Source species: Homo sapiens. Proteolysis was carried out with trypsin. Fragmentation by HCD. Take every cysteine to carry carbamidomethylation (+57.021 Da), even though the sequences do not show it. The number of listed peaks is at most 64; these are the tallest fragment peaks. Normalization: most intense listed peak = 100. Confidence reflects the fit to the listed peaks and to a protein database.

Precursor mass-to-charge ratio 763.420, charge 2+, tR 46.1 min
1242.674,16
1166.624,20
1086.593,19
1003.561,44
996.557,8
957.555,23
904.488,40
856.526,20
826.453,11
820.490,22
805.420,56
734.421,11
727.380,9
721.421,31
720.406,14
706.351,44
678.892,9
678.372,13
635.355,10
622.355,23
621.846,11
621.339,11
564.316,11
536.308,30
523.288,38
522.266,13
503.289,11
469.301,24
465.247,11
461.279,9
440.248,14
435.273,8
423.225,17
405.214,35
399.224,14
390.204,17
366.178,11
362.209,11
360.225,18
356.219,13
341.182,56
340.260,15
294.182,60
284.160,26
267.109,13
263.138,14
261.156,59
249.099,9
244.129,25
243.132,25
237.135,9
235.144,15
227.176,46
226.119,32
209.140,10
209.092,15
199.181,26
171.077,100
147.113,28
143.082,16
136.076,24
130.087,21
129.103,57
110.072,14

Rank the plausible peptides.
[Acetyl]-QIGVEHVVVYVNK, probability 0.99

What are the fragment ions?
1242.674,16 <y_11>
1166.624,20 <b_10>
1086.593,19 <y_9>
1003.561,44 <b_9>
996.557,8 <?>
957.555,23 <y_8>
904.488,40 <b_8>
856.526,20 <?>
826.453,11 <?>
820.490,22 <y_7>
805.420,56 <b_7>
734.421,11 <?>
727.380,9 <?>
721.421,31 <y_6>
720.406,14 <?>
706.351,44 <b_6>
678.892,9 <?>
678.372,13 <?>
635.355,10 <?>
622.355,23 <y_5>
621.846,11 <y_11++>
621.339,11 <?>
564.316,11 <?>
536.308,30 <?>
523.288,38 <y_4>
522.266,13 <?>
503.289,11 <?>
469.301,24 <?>
465.247,11 <internal VEHV>
461.279,9 <internal VVVY>
440.248,14 <b_4>
435.273,8 <internal HVVV>
423.225,17 <b_4-NH3>
405.214,35 <?>
399.224,14 <internal IGVE>
390.204,17 <?>
366.178,11 <internal VEH>
362.209,11 <internal VVY>
360.225,18 <y_3>
356.219,13 <?>
341.182,56 <b_3>
340.260,15 <?>
294.182,60 <?>
284.160,26 <b_2>
267.109,13 <internal EH>
263.138,14 <internal VY>
261.156,59 <y_2>
249.099,9 <internal EH-H2O>
244.129,25 <y_2-NH3>
243.132,25 <?>
237.135,9 <internal HV>
235.144,15 <internal VY-CO>
227.176,46 <?>
226.119,32 <?>
209.140,10 <internal HV-CO>
209.092,15 <?>
199.181,26 <?>
171.077,100 <b_1>
147.113,28 <y_1>
143.082,16 <a_1>
136.076,24 <imm Y>
130.087,21 <y_1-NH3>
129.103,57 <y_1-H2O>
110.072,14 <imm H>

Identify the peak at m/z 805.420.
The annotation at m/z 805.420 is b_7, which stands for the first 7 residues (QIGVEHV), charge 1+.